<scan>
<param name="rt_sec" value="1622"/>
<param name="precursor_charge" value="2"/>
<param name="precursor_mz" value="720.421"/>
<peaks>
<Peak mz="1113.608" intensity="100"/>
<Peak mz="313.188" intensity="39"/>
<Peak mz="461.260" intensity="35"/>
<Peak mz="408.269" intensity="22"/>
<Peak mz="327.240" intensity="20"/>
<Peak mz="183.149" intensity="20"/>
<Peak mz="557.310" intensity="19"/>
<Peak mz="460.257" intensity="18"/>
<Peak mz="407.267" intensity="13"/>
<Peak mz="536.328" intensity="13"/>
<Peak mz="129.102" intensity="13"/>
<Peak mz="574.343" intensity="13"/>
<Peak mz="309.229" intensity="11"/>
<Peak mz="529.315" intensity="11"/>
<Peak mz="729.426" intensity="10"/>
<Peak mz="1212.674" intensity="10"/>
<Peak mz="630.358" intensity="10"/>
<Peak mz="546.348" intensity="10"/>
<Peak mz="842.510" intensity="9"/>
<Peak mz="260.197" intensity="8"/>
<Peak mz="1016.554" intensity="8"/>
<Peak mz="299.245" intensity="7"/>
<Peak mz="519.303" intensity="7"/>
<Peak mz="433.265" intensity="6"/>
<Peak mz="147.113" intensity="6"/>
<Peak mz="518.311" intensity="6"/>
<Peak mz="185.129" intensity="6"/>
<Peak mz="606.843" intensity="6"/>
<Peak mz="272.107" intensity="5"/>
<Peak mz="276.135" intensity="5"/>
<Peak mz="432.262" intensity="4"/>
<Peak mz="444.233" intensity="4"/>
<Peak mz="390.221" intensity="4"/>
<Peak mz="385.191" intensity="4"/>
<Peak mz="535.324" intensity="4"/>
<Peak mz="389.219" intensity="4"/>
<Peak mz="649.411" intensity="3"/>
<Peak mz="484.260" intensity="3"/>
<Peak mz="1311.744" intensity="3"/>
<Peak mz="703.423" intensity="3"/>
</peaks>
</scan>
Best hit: KVVPC(pam)LVTPVTGR
Posterior probability: 90%
Elemental formula: C64H114N18O17S
Monoisotopic mass: 1438.8330 Da
Intensity explained: 50%
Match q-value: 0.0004
From protein: Filamin-B (FLNB, O75369)
Observed mass: 1438.827 Da
Peak identities:
- PC(pam) internal, 272.107
- a(3), 299.245
- b(3)-H2O, 309.229
- b(3), 327.240
- PC(pam)L internal, 385.191
- b(4)-NH3, 407.267
- y(4), 432.262
- VPC(pam)L internal, 484.260
- y(5), 529.315
- y(10)^2, 557.310
- y(11)^2, 606.843
- y(6), 630.358
- y(7), 729.426
- y(8), 842.510
- y(9), 1016.554
- y(10), 1113.608
- y(11), 1212.674
- y(12), 1311.744

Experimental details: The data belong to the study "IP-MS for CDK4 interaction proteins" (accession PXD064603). Source organism: Homo sapiens. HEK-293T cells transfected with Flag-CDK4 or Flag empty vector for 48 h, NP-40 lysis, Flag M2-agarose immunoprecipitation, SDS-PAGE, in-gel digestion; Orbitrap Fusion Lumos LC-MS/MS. Recorded for this sample: strain: HEK-293T; material: cells; genotype: Flag-CDK4 overexpression; treatment: anti-Flag immunoprecipitation; time: 48 h after transfection; extract: Flag M2-agarose pull-down, SDS-PAGE. Digestion: trypsin. Recorded with HCD fragmentation (instrument: Orbitrap Fusion Lumos).